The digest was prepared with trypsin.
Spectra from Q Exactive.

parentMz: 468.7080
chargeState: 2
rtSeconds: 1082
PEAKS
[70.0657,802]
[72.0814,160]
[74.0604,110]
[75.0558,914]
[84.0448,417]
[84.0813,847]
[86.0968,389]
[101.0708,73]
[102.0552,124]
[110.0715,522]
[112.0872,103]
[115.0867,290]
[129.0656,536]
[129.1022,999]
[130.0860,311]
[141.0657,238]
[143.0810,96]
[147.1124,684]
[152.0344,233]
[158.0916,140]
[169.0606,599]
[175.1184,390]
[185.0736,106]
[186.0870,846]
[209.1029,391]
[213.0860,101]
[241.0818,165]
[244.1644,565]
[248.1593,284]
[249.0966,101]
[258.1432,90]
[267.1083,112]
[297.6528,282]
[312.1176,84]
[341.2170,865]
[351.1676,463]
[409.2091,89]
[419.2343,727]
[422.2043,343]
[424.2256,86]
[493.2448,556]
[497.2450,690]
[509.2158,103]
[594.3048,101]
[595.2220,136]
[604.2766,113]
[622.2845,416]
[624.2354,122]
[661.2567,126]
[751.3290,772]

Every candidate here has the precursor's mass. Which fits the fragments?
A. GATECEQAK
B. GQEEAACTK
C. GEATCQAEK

Answer B: GQEEAACTK. Compare the matched b and y ions: 2 for A, 8 for B and 2 for C.

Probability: 0.99
Marked peaks:
imm. T 74.0604
imm. E-H2O 84.0448
imm. K-NH3 84.0813
imm. Q 101.0708
imm. E 102.0552
y1-H2O 129.1022
y1-NH3 130.0860
y1 147.1124
a2 158.0916
b2-NH3 169.0606
b2 186.0870
y2 248.1593
y3 351.1676
y4 422.2043
y5 493.2448
y6-H2O 604.2766
y6 622.2845
y7 751.3290